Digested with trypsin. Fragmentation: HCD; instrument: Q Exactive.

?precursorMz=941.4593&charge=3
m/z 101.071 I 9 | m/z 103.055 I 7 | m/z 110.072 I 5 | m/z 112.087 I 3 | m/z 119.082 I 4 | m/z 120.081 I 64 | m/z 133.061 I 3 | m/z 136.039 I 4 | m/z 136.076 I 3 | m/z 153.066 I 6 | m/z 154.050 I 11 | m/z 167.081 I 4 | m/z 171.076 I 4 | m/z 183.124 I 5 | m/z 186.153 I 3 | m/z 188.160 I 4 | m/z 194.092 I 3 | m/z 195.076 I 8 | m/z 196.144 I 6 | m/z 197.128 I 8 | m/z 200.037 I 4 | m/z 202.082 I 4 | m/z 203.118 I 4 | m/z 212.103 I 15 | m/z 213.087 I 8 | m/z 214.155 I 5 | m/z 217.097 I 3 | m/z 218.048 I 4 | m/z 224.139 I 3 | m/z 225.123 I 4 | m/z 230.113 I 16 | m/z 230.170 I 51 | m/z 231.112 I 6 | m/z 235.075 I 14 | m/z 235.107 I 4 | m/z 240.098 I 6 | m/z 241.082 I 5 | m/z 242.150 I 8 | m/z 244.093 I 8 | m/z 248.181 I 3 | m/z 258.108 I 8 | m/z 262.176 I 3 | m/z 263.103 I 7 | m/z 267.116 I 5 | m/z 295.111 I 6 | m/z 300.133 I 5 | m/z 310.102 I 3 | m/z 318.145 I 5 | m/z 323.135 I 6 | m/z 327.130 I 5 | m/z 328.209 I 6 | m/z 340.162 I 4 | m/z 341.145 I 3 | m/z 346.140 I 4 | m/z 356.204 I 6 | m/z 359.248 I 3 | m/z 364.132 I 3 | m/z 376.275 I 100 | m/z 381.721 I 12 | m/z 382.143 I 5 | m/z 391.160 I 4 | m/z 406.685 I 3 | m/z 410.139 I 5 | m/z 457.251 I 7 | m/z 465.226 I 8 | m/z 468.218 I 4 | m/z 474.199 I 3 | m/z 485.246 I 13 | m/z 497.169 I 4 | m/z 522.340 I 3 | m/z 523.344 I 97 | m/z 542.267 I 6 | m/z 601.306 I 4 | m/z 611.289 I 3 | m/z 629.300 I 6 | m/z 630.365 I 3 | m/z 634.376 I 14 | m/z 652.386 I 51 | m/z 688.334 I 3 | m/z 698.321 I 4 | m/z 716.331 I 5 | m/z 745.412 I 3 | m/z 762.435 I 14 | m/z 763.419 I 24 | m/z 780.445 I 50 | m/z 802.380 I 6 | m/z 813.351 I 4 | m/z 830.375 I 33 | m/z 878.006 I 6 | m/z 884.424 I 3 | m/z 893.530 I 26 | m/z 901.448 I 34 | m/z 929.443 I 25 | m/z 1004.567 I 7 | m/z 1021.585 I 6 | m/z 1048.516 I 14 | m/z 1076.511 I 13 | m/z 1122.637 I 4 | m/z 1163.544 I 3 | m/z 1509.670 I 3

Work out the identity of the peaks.
- y1 +K[TMT6plex], 376.275
- y2 +F, 523.344
- y2^2, 262.176
- y3 +E, 652.386
- y4 +Q, 780.445
- y5 +I, 893.530
- y6 +Q, 1021.585
- y7 +T, 1122.637
- b4, 356.204
- b5 +E, 485.246
- b6 +G, 542.267
- b7 +S, 629.300
- b8 +S, 716.331
- b9 +N, 830.375
- b10 +V, 929.443
- b10^2, 465.226
- b11 +F, 1076.511
- b12 +S, 1163.544
- y1-NH3, 359.248
- y3-H2O, 634.376
- y4-H2O, 762.435
- y4-NH3, 763.419
- y4-H2O^2, 381.721
- y6-NH3, 1004.567
- b5-NH3, 468.218
- b7-H2O, 611.289
- b8-H2O, 698.321
- b9-NH3, 813.351
- b9-H2O^2, 406.685
- a4, 328.209
- a5, 457.251
- a7, 601.306
- a8, 688.334
- a9, 802.380
- a10, 901.448
- a11, 1048.516
- internal-SN, 202.082
- internal-QT-H2O, 212.103
- internal-QI-CO, 214.155
- internal-FS-H2O, 217.097
- internal-QT, 230.113
- internal-SM[Oxidation], 235.075
- internal-FS, 235.107
- internal-QE-H2O, 240.098
- internal-QI, 242.150
- internal-DQ, 244.093
- internal-QE, 258.108
- internal-FD, 263.103
- internal-M[Oxidation]F-CO, 267.116
- internal-M[Oxidation]F, 295.111
- internal-FSM[Oxidation]-H2O, 364.132
- internal-FSM[Oxidation], 382.143
- internal-FDQ, 391.160
- internal-M[Oxidation]FD, 410.139
- internal-SM[Oxidation]FD, 497.169
- immonium Q, 101.071
- immonium R-NH3, 112.087
- immonium F, 120.081
- whole tag, 230.170

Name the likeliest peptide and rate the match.
RAGAEGSSNVFSM[Oxidation]FDQTQIQEFK[TMT6plex], very high, 99%

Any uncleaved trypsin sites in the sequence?
The number of missed sites is 1: after R1.

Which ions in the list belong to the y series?
y1, y2, y3, y4, y5, y6 and y7.

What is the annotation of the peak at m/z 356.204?
The peak at m/z 356.204 is b4: the first 4 residues (RAGA), charge 1+.